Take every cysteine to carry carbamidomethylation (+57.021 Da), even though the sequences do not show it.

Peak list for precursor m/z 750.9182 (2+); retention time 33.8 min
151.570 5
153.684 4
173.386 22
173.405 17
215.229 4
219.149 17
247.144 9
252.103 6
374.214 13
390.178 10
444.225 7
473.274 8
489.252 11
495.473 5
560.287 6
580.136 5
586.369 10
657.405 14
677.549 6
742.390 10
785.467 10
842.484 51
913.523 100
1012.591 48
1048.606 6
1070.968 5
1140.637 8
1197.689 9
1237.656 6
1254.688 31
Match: VFGGQVAGQALVAAGR (confident, 99%)
Modifications: none | Chemical formula: C66H109N21O19 | Monoisotopic mass: 1499.8209 Da | Mass error: +0.7 ppm | Explained intensity: 75% | Bonds covered: 10 of 15 | Protein match: Acyl-CoA thioesterase 2 (tesB, A0A0D8FYP1) | Protein's organism: Ferrimicrobium acidiphilum
Annotation: a2 (219.149), b2 (247.144), y4 (374.214), internal-FGGQ (390.178), b5 (489.252), y6 (586.369), y7 (657.405), y8 (785.467), y9 (842.484), y10 (913.523), y11 (1012.591), y12 (1140.637), y13 (1197.689), y14-NH3 (1237.656), y14 (1254.688)

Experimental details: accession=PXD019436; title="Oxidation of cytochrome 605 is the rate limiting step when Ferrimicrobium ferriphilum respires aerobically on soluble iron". Source organism: Ferrimicrobium acidiphilum DSM 19497. Protein digestion was performed with trypsin. MS instrument: Orbitrap Fusion | fragmentation: HCD.